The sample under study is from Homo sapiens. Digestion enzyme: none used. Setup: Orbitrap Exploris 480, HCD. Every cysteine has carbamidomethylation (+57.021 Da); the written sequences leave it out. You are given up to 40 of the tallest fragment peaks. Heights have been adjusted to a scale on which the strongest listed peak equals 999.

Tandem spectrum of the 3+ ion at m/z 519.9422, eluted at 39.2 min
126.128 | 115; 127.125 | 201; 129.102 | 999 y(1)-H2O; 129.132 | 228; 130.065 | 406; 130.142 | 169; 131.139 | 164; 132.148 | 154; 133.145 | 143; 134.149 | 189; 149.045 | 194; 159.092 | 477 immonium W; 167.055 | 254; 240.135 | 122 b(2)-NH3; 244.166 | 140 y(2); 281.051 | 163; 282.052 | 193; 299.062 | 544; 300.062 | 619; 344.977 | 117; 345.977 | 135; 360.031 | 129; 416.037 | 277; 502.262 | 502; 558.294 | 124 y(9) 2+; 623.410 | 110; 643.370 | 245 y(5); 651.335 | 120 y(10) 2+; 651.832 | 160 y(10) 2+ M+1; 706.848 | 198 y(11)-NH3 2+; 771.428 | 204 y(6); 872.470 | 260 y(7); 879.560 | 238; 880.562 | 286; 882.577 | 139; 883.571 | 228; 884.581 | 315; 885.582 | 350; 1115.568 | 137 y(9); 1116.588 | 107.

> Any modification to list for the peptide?
No, nothing to report.

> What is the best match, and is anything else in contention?
KQWGWTQGRWPK [99%]

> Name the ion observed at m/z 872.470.
m/z 872.470 represents y(7), namely the last 7 residues (TQGRWPK), charge 1+.

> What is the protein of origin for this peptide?
Large ribosomal subunit protein uL22 (RPL17, P18621), residues 74 to 85.